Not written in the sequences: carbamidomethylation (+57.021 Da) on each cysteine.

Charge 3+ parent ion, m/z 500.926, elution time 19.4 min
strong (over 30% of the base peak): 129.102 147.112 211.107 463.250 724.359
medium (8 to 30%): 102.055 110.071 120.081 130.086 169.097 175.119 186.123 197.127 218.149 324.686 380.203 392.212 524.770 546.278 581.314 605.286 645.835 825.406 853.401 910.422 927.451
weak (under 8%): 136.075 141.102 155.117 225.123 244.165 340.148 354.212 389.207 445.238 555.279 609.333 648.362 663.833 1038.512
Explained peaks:
* 147.112 = y1 +K
* 218.149 = y2 +A
* 392.212 = y4 +SS
* 463.250 = y5 +A
* 648.362 = y7 +GK
* 324.686 = y7²⁺
* 389.207 = y8²⁺ +E
* 524.770 = y10²⁺ +RD
* 581.314 = y11²⁺ +L
* 645.835 = y12²⁺ +E
* 211.107 = b2 +LD[Dehydrated]
* 340.148 = b3 +E
* 609.333 = b5 +LR
* 724.359 = b6 +D
* 853.401 = b7 +E
* 910.422 = b8 +G
* 1038.512 = b9 +K
* 555.279 = b10²⁺ +A
* 129.102 = y1-H2O
* 130.086 = y1-NH3
* 445.238 = y5-H2O
* 380.203 = y8-H2O²⁺
* 546.278 = b10-H2O²⁺
* 825.406 = a7
* 186.123 = GK internal
* 102.055 = imm(E)
Best candidate: LD[Dehydrated]ELRDEGKASSAK, probability 0.90
Mods: dehydration on D2; Elemental formula: C62H105N19O24; Calculated monoisotopic mass: 1499.7580 Da; Bond coverage: 11 of 13; Protein match: Albumin (ALB, P02768); Taxon: Homo sapiens; Observed mass: 1499.756 Da; Order taken from the database: L1-D2

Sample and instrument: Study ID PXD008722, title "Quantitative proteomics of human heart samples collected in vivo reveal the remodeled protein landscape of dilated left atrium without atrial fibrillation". The sample comes from Homo sapiens. Sample conditions: material: right atrium biopsy; clinical group: mitral valve regurgitation; fraction: 12. The digesting enzyme was trypsin. Recorded with HCD fragmentation (instrument: Q Exactive).